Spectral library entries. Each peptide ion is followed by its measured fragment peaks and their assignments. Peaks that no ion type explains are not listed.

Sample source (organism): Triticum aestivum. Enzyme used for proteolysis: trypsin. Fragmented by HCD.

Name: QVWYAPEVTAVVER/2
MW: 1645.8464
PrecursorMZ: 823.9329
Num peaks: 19
136.076 22 immonium Y
159.092 28 immonium W
175.120 21 y1
200.140 34 a2
210.124 14 b2-H2O
228.135 25 b2
322.156 9 int. WY-CO
350.152 7 int. WY
396.205 6 b3-H2O
397.188 15 b3-NH3
414.215 13 b3
500.279 5 y9 2+
559.267 5 b4-H2O
674.386 7 y6
773.456 9 y7
999.549 100 y9
1070.586 42 y10
1233.651 30 y11
1419.734 30 y12
Confidence: 99%

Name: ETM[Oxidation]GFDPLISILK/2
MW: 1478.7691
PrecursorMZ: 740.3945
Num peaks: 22
120.081 97 immonium F
129.103 100 y1-H2O
130.087 24 y1-NH3
147.113 38 y1
173.130 10 int. IS-CO
183.114 10 int. IS-H2O
183.150 17 int. PL-CO
201.124 18 int. IS
205.065 11 int. M[Oxidation]G
211.145 21 int. PL
213.088 12 b2-H2O
260.198 22 y2
324.230 12 int. PLI
326.173 10 int. DPL
360.123 29 b3-H2O
411.262 11 int. PLIS
417.144 36 b4-H2O
460.315 40 y4
573.404 14 y5
783.537 72 y7
898.567 35 y8
1102.655 29 y10
Confidence: 99%

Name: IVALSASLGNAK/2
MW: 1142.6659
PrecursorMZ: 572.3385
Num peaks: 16
129.102 35 y1-H2O
130.087 14 y1-NH3
147.113 25 y1
159.077 16 int. SA
171.113 12 int. VA
185.165 100 a2
213.160 67 b2
284.198 38 b3
389.216 22 y4
466.268 23 y10 2+
502.303 11 y5
589.332 17 y6
660.371 17 y7
747.402 49 y8
860.493 18 y9
931.523 65 y10
Confidence: 99%

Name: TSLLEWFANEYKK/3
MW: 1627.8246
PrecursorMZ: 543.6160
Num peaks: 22
120.081 100 immonium F
129.103 41 y1-H2O
130.087 10 y1-NH3
136.076 18 immonium Y
147.113 17 y1
159.092 39 immonium W
161.092 36 a2
173.129 17 int. SL-CO
189.087 25 b2
199.181 24 int. LL-CO
201.124 21 int. SL
215.140 15 int. LE-CO
227.176 17 int. LL
243.135 14 int. LE
275.210 13 y2
284.162 18 y4 2+
438.271 13 y3
681.360 13 y5
752.395 34 y6
899.465 34 y7
1085.541 20 y8
1214.593 10 y9
Confidence: 99%